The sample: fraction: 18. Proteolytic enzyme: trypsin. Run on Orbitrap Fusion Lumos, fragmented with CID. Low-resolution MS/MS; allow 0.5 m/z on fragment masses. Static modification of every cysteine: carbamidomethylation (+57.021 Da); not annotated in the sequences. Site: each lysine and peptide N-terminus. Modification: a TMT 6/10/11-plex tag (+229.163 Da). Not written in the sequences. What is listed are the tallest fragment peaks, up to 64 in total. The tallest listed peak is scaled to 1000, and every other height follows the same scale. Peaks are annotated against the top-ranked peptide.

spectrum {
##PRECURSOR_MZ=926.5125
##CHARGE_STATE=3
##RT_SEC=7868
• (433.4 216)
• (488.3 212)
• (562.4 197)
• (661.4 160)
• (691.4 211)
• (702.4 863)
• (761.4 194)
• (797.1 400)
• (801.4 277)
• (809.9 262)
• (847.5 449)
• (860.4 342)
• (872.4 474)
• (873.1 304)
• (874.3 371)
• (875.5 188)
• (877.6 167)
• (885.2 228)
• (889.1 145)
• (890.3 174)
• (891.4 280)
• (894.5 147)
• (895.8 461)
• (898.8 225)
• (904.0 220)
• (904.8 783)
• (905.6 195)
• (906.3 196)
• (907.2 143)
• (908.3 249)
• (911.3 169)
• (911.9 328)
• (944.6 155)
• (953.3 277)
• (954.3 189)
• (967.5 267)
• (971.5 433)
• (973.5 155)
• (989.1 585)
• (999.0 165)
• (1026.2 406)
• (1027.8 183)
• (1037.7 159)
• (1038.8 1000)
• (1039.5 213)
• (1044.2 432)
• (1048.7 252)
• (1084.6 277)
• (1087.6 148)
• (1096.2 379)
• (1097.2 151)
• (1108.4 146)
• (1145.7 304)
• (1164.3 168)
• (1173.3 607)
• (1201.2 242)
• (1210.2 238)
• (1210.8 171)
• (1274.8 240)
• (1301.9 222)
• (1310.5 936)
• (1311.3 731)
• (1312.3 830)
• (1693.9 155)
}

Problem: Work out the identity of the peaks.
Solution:
* 433.4 = y2
* 562.4 = y3
* 691.4 = y4
* 1048.7 = y5
* 661.4 = y7++
* 761.4 = y9++
* 797.1 = y10++
* 1693.9 = y11
* 847.5 = y11++
* 904.0 = y12++
* 989.1 = y14++
* 1038.8 = y15++
* 1096.2 = y16++
* 1145.7 = y17++
* 1210.2 = y18++
* 488.3 = b2
* 702.4 = b4
* 801.4 = b5
* 872.4 = b6
* 971.5 = b7
* 1084.6 = b8
* 1044.2 = b15++
* 1108.4 = b16++
* 1173.3 = b17++
* 944.6 = y13-H2O++
* 1201.2 = y18-H2O++
* 1164.3 = b17-H2O++

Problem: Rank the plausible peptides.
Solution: EEVDVAVITAAECLKEEGK
Reliability: 99%

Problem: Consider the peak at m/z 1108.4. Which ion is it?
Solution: The peak at m/z 1108.4 is assigned to b16++, which represents the first 16 residues (EEVDVAVITAAECLKE), charge 2+.

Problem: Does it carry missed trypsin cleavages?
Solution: Yes: after K15 (1 in all).

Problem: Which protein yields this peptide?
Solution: Zinc finger FYVE domain-containing protein 16 (ZFYVE16, Q7Z3T8), residues 280 to 298.

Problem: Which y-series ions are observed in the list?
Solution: y2, y3, y4, y5, y7, y9, y10, y11, y12, y14, y15, y16, y17 and y18.